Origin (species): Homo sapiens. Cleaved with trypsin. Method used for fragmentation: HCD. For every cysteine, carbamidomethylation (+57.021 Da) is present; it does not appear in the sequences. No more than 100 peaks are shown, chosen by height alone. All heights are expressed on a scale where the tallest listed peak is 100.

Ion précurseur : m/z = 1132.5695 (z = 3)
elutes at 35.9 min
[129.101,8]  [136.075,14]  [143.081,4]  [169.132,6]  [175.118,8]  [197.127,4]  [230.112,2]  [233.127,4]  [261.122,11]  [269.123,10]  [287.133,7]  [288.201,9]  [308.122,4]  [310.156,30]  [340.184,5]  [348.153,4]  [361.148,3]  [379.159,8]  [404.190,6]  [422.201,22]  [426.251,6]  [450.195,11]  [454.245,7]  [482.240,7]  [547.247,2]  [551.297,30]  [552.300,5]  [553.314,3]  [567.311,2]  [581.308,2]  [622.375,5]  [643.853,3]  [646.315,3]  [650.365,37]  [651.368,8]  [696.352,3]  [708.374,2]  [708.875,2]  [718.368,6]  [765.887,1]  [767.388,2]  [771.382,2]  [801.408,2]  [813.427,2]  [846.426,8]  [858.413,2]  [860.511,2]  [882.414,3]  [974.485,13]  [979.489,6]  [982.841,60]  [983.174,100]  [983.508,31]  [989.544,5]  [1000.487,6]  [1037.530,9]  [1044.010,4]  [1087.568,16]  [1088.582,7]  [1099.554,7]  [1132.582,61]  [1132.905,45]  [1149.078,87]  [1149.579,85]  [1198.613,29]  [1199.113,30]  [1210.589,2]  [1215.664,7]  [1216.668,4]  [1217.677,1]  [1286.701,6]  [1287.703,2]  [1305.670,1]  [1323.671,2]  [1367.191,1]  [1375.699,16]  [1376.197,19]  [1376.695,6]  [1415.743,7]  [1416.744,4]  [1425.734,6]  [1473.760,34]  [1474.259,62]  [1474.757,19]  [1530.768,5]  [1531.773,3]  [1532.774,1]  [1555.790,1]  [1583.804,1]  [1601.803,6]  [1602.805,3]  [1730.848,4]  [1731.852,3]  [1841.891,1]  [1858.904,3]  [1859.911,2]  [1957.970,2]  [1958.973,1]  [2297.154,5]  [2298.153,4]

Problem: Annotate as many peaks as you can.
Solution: y1 at 175.118, y2 at 288.201, y6 at 718.368, y7 at 846.426, y8 at 974.485, y9 at 1087.568, y10 at 1215.664, y11 at 1286.701, y11++ at 643.853, y12 at 1415.743, y12++ at 708.374, y13 at 1530.768, y13++ at 765.887, y14 at 1601.803, y14++ at 801.408, y15 at 1730.848, y16 at 1858.904, y17 at 1957.970, y17++ at 979.489, y18++ at 1044.010, y20 at 2297.154, y20++ at 1149.078, y21++ at 1198.613, y22++ at 1375.699, y24++ at 1473.760, y26++ at 1583.804, b2 at 143.081, b3 at 230.112, b4 at 287.133, b5 at 450.195, b6 at 547.247, b7 at 646.315, b8 at 1000.487, b9 at 1099.554, y16-NH3 at 1841.891, y22-NH3++ at 1367.191, b4-H2O at 269.123, a5 at 422.201, int. PV-CO at 169.132, int. PV at 197.127, int. YP-CO at 233.127, int. YP at 261.122, int. SGY at 308.122, int. PLE at 340.184, int. ASGY at 379.159, int. VK(+226.08)-CO at 426.251, int. VK(+226.08) at 454.245, int. PVK(+226.08) at 551.297, int. VK(+226.08)V at 553.314, int. PLEVQ at 567.311, int. PVK(+226.08)V at 650.365, int. PLEVQE at 696.352, imm Y at 136.075, int. PVK(+226.08) M+1 at 552.300, int. PVK(+226.08)V M+1 at 651.368, y12++ M+1 at 708.875, y20++ M+1 at 1149.579, y21++ M+1 at 1199.113, y10 M+1 at 1216.668, y10 M+2 at 1217.677, y11 M+1 at 1287.703, y22++ M+1 at 1376.197, y22++ M+2 at 1376.695, y12 M+1 at 1416.744, y24++ M+1 at 1474.259, y24++ M+2 at 1474.757, y13 M+1 at 1531.773, y13 M+2 at 1532.774, y14 M+1 at 1602.805, y15 M+1 at 1731.852, y16 M+1 at 1859.911, y17 M+1 at 1958.973, y20 M+1 at 2298.153

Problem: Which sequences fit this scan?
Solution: AASGYPVK(+226.08)VPLEVQEADEAKLQQTEAELR [probable]